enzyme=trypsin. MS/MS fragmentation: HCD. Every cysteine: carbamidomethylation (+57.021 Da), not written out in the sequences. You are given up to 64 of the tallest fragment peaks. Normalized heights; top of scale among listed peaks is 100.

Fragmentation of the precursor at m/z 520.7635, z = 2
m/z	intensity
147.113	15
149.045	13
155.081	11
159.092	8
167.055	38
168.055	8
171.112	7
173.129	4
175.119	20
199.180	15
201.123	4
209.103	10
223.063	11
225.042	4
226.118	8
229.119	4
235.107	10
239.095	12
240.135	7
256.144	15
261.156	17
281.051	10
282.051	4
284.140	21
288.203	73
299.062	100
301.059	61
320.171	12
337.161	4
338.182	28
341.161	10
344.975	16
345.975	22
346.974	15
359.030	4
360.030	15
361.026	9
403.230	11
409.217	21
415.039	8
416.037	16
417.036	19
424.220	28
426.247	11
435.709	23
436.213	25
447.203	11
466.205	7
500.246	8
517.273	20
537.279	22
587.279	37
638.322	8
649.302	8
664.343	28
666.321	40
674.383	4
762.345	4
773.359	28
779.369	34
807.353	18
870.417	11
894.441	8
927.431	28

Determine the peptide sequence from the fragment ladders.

The precursor is at m/z 520.7635, its charge is 2+, and its neutral mass is 1039.512 Da.

y series, read from the C-terminus, beginning at water plus a proton (19.018):
y1 147.113: +128.095 = K
y2 261.156: +114.043 = N
y3 424.220: +163.064 = Y
y4 587.279: +163.059 = Y
y5 773.359: +186.080 = W
y6 870.417: +97.058 = P
y7 927.431: +57.014 = G
Mass difference, last y ion to MH+: 113.09 = L/I

The match is IGPWYYNK (calculated mass 1039.513 Da). The masses do not tell L from I, so that choice is not read from the ladders.

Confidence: 99%
Peak identities: 147.11 = y1, 261.16 = y2, 424.22 = y3, 587.28 = y4, 773.36 = y5, 870.42 = y6, 435.71 = y6++, 927.43 = y7, 171.11 = b2, 159.09 = immonium W, 436.21 = y6++ 13C
Likely also present: SLHAQEIDFNDIR [z=3] - 175.12 = y1, 201.12 = b2, 288.20 = y2, 338.18 = b3, 403.23 = y3, 409.22 = b4, 517.27 = y4, 537.28 = b5, 664.34 = y5, 666.32 = b6, 779.37 = y6